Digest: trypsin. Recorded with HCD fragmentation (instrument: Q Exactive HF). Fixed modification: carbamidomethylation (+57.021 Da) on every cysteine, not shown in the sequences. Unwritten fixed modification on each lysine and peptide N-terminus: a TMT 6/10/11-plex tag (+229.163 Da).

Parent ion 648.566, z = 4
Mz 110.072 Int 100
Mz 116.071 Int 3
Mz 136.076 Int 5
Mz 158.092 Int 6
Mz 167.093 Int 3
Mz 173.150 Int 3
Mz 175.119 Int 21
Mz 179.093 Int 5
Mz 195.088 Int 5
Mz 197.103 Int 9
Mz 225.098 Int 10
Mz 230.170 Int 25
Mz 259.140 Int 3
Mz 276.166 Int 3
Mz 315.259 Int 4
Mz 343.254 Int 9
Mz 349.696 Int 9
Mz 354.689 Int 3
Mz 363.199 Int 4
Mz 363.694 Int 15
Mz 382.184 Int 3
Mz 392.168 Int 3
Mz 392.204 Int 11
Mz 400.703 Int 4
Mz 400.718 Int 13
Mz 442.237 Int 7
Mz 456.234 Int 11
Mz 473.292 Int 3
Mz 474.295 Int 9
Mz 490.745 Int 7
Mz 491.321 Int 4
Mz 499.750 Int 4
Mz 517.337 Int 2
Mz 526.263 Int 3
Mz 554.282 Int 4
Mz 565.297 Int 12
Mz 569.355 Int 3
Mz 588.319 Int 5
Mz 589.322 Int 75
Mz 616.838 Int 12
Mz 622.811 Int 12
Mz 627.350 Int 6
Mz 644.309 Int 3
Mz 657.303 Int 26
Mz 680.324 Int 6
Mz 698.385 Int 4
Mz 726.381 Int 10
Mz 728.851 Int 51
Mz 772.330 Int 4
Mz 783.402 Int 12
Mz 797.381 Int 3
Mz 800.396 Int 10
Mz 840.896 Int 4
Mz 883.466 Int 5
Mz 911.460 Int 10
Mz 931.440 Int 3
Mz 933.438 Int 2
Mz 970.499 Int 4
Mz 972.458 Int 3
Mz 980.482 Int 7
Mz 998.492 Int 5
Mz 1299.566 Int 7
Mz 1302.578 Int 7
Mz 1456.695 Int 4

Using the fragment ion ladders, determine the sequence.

Precursor neutral mass is 2590.235 Da (m/z 648.566, charge state 4+).

Reading from the C-terminal end, the y series starts at water plus a proton (19.018):
y1 175.119: +156.101 = R
y2 276.166: +101.047 = T
y3 363.199: +87.033 = S
y4 526.263: +163.064 = Y
y5 657.303: +131.040 = M
y6 772.330: +115.027 = D
y(n) 1456.695: +684.365 = an unresolved gap
Taking the last y ion from MH+ leaves 1134.55 = an unresolved gap

With a proton (1.007) as the starting point, the b ladder from the N-terminus reads:
b1 343.254: +342.247 = L/I with the terminal +229.16
b2 474.295: +131.041 = M
b3 589.322: +115.027 = D
b4 726.381: +137.059 = H
b5 783.402: +57.021 = G
b6 911.460: +128.058 = Q
b7 998.492: +87.032 = S

From b 998.492, y 1456.695 and the neutral mass: 137.06 = H

Partial sequence: LMDHGQSH[684.365]DMYSTR. Each L may be isoleucine.

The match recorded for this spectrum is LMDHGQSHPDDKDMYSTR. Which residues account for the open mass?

PDDK(+229.16) accounts for the 684.365 gap (calc. 684.365).
Total: 2590.231 Da calculated, 2590.235 Da from the precursor.

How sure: 0.99
Marked peaks: {"immonium H": 110.07, "b3": 589.32, "y10^2+": 728.85, "y5": 657.30, "cleaved tag": 230.17, "y1": 175.12, "b4^2+": 363.69, "b5": 783.40, "y8^2+": 622.81, "y7^2+": 565.30, "b5^2+": 392.20, "b6^2+": 456.23, "internal SH": 225.10, "b6": 911.46, "internal PDDKD": 800.40, "b4": 726.38, "b1": 343.25, "internal SH-CO": 197.10, "b2": 474.30, "b7-H2O^2+": 490.75, "b7-H2O": 980.48, "y1-NH3": 158.09, "y9^2+": 680.32, "internal HG": 195.09, "a6": 883.47, "immonium Y": 136.08, "b7": 998.49, "internal DDK": 588.32, "a4": 698.39, "y10": 1456.70, "y6": 772.33, "a1": 315.26, "y3": 363.20, "y12^2+": 840.90, "a7": 970.50, "b7^2+": 499.75, "internal DK": 473.29, "y11^2+": 797.38, "y4": 526.26, "y2": 276.17, "b4-H2O^2+": 354.69, "internal HG-CO": 167.09, "y2-NH3": 259.14, "internal PDDKDM": 931.44, "p-NH3^4+": 644.31, "y14^2+": 933.44}